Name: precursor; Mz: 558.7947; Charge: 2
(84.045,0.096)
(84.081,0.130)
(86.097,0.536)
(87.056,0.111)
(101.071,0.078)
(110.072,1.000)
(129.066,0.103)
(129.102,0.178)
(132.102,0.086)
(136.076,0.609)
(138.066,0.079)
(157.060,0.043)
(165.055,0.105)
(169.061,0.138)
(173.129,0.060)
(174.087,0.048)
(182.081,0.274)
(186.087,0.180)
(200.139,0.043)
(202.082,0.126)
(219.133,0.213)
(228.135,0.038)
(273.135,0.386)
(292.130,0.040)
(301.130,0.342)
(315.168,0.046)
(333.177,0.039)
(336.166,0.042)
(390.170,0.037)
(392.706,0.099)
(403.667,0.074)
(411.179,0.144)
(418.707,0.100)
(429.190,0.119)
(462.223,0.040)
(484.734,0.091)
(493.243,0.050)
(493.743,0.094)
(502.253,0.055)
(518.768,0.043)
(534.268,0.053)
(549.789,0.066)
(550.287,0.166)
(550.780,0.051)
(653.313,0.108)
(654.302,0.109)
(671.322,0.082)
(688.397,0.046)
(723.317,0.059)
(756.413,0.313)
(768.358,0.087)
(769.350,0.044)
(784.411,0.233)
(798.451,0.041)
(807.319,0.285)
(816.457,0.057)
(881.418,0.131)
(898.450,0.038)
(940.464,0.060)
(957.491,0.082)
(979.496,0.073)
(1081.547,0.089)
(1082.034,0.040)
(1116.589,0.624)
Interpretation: HYQKNINSL
Confidence: very strong
PTMs: none; Theoretical neutral mass: 1115.5724 Da; Precursor error: +2.2 ppm; Matched intensity: 66%; Bonds covered: 6 of 8; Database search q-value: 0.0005; Species: Homo sapiens; Measured neutral mass: 1115.575 Da; Residues whose order the peaks leave open: H1-Y2, K4-N5
Interpreted peaks:
84.045	Imm-Q-NH3
84.081	Imm-K-NH3
86.097	Imm-L/I
87.056	Imm-N
101.071	Imm-Q
110.072	Imm-H
132.102	y_1
136.076	Imm-Y
174.087	NS-CO internal
200.139	NI-CO internal
202.082	NS internal
219.133	y_2
228.135	NI internal
273.135	a_2
292.130	YQ internal
301.130	b_2
315.168	y_3-H2O
333.177	y_3
336.166	b_5^2+
392.706	b_6^2+
411.179	b_3-H2O
429.190	b_3
484.734	b_8-NH3^2+
493.243	b_8^2+
534.268	YQKN internal
549.789	p-H2O^2+
550.287	p-NH3^2+
653.313	b_5-H2O
654.302	b_5-NH3
671.322	b_5
688.397	y_6
756.413	a_6
784.411	b_6
798.451	y_7-H2O
816.457	y_7
881.418	b_7-NH3
898.450	b_7

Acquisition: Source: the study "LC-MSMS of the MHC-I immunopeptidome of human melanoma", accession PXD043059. The sample comes from Homo sapiens. The workflow contained no protease digestion step. Data acquired on orbitrap.